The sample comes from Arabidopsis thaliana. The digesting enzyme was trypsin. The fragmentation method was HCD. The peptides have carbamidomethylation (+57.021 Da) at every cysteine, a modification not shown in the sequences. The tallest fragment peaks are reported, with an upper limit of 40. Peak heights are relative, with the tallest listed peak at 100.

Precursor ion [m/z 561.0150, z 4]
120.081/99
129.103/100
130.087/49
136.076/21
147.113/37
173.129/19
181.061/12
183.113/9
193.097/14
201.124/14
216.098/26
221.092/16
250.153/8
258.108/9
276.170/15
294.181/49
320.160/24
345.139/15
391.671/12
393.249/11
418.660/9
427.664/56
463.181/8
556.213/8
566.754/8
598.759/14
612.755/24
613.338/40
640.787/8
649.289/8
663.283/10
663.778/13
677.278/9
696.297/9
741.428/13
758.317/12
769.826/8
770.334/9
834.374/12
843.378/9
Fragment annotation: 147.11 [y1]; 294.18 [y2]; 393.25 [y3]; 613.34 [y5]; 741.43 [y6]; 201.12 [b2]; 843.38 [b16++]; 129.10 [y1-H2O]; 130.09 [y1-NH3]; 276.17 [y2-H2O]; 183.11 [b2-H2O]; 834.37 [b16-H2O++]; 173.13 [a2]; 193.10 [int(GY-CO)]; 216.10 [int(SQ)]; 221.09 [int(GY)]; 258.11 [int(QE)]; 320.16 [int(GYV)]; 345.14 [int(SQE)]; 463.18 [int(GEEF)]; 120.08 [imm(F)]; 136.08 [imm(Y)]
Sequence: ISQEVSGDALGEEFKGYVFK, carrying a calcium ion in place of two protons (+37.947 Da) at an undetermined site [0.20]; LSQEVSGDALGEEFKGYVFK with a calcium ion in place of two protons (+37.947 Da); the site is not settled [0.20]
The I/L forms fit the peaks equally well.